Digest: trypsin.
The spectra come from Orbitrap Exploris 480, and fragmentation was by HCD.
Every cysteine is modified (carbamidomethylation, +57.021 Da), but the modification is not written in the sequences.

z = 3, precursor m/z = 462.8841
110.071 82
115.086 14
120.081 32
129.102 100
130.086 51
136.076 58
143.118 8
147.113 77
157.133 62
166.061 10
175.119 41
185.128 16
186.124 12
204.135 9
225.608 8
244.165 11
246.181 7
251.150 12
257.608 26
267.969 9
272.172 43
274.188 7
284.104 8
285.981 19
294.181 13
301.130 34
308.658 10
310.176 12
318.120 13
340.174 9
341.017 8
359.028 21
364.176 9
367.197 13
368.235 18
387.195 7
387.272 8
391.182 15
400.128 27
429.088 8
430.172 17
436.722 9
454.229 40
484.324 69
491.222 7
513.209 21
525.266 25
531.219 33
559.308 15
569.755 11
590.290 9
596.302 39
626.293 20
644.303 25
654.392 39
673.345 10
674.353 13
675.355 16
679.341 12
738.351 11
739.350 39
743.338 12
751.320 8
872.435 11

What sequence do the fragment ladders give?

Given a precursor m/z of 462.8841 and a charge of 3+, the neutral mass equals 1385.630 Da.

Starting from water plus a proton (19.018), the y series reads from the C-terminus:
y1 147.113: +128.095 = K
y2 310.176: +163.063 = Y
y3 367.197: +57.021 = G
y4 454.229: +87.032 = S
y5 525.266: +71.037 = A
y6 596.302: +71.036 = A
y7 743.338: +147.036 = M(+15.99)
Last y ion to MH+: 643.30 = residues left unassigned

For the b series, read from the N-terminus and start from a proton (1.007):
b2 301.130: +300.123 = tentatively H + Y, or N + W, order unknown
b3 430.172: +129.042 = E
b4 531.219: +101.047 = T
b5 644.303: +113.084 = L/I

Combined: [300.123]ETLM(+15.99)AASGYK. These steps give only the mass of each gap. Any L could be I.

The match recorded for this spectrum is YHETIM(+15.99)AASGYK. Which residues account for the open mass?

300.123: YH, 300.122 by calculation
Calculated mass 1385.629 Da; observed 1385.630 Da.

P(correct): 99%
Identified fragments: 110.071 is imm(H) | 129.102 is y1-H2O+ | 130.086 is y1-NH3+ | 136.076 is imm(Y) | 147.113 is y1+ | 301.130 is b2+ | 310.176 is y2+ | 367.197 is y3+ | 430.172 is b3+ | 454.229 is y4+ | 513.209 is b4-H2O+ | 525.266 is y5+ | 531.219 is b4+ | 596.302 is y6+ | 626.293 is b5-H2O+ | 644.303 is b5+ | 679.341 is y7-CH4SO+ | 743.338 is y7+